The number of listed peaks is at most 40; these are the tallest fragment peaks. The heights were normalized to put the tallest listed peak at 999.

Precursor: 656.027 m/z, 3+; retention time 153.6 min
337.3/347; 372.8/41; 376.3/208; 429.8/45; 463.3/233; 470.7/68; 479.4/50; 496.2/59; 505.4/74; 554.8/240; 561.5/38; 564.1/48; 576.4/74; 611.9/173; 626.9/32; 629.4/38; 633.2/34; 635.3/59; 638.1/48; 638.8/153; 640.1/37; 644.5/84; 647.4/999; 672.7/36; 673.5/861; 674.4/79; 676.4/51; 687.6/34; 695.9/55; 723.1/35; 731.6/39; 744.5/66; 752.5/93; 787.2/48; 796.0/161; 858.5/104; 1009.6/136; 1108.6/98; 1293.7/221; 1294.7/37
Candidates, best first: {"(tmt)-YLDDSWVNAPISK(tmt)": 0.99}
Elemental formula: C85[13C]8H142N18[15N]2O26
Matched intensity: 85%
From protein: Centrosome-associated protein 350 (CEP350, Q5VT06)
Position in protein: 82-94
Protein's organism: Homo sapiens
Precursor neutral mass: 1965.059 Da
Ions assigned:
337.3/347 <y4^2>; 372.8/41 <y5^2>; 376.3/208 <y1>; 429.8/45 <y6^2>; 463.3/233 <y2>; 470.7/68 <none>; 479.4/50 <y7^2>; 496.2/59 <none>; 505.4/74 <b6^2>; 554.8/240 <b7^2>; 561.5/38 <none>; 564.1/48 <none>; 576.4/74 <y3>; 611.9/173 <b8^2>; 626.9/32 <none>; 629.4/38 <none>; 633.2/34 <none>; 635.3/59 <none>; 638.1/48 <none>; 638.8/153 <b9-18^2 or b9-17^2>; 640.1/37 <none>; 644.5/84 <none>; 647.4/999 <b9^2>; 672.7/36 <none>; 673.5/861 <y4>; 674.4/79 <y4 M+1>; 676.4/51 <none>; 687.6/34 <none>; 695.9/55 <b10^2>; 723.1/35 <none>; 731.6/39 <none>; 744.5/66 <y5>; 752.5/93 <b11^2>; 787.2/48 <none>; 796.0/161 <b12^2>; 858.5/104 <y6>; 1009.6/136 <b6>; 1108.6/98 <b7>; 1293.7/221 <b9>; 1294.7/37 <b9 M+1>

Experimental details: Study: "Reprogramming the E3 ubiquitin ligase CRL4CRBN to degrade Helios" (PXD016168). Sample organism: Homo sapiens. Recorded for this sample: run type: fraction series; strain: Jurkat; material: cells; health: T-cell acute lymphoblastic leukemia cell line; time: 4 hours; tmt channels: vehicle (DMSO) x3, ALV1 1 µM, ALV2 1 µM; fraction: 17. The digest was prepared with trypsin. Fragment spectra were generated by CID and measured on Orbitrap Fusion Lumos. MS2 resolution: low (0.5 m/z tolerance).